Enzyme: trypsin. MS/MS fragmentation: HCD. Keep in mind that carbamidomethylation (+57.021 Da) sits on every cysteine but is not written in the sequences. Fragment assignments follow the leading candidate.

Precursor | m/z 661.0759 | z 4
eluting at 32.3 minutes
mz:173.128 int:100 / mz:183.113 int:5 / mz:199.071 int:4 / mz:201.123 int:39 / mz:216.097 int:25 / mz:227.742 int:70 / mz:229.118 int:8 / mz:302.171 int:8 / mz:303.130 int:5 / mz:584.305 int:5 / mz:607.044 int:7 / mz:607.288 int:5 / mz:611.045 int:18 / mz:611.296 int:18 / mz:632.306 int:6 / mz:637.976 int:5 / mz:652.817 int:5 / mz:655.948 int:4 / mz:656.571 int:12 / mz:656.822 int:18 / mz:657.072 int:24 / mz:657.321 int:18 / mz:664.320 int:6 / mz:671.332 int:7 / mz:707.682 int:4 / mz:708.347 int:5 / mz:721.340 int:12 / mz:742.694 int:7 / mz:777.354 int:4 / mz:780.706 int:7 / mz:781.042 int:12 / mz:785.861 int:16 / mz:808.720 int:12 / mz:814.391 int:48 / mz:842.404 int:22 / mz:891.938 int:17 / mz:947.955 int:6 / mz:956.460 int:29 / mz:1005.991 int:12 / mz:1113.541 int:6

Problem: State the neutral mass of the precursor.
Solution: 2640.274 Da, which is the difference m/z − 1.00728 multiplied by 4.

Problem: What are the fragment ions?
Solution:
584.31,y10^2
664.32,y11^2 +C
721.34,y12^2 +N
785.86,y13^2 +E
842.40,y14^2 +L
891.94,y15^2 +V
956.46,y16^2 +E
637.98,y16^3
1005.99,y17^2 +V
1113.54,y19^2 +SQ
742.69,y19^3
780.71,y20^3 +N
814.39,y21^3 +T
611.05,y21^4
201.12,b2 +SI
302.17,b3 +T
671.33,y5-NH3
777.35,y13-NH3^2
947.96,y16-NH3^2
183.11,b2-H2O
173.13,a2
656.57,precursor-H2O^4
656.82,precursor-NH3^4
216.10,TN internal
229.12,VE internal
303.13,TNS internal
611.30,y21^4 isotope
657.07,precursor-NH3^4 isotope
657.32,precursor-NH3^4 2nd isotope
781.04,y20^3 isotope

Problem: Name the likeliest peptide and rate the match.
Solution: SITNSQVEVLENCGHSVVMERPR [99%]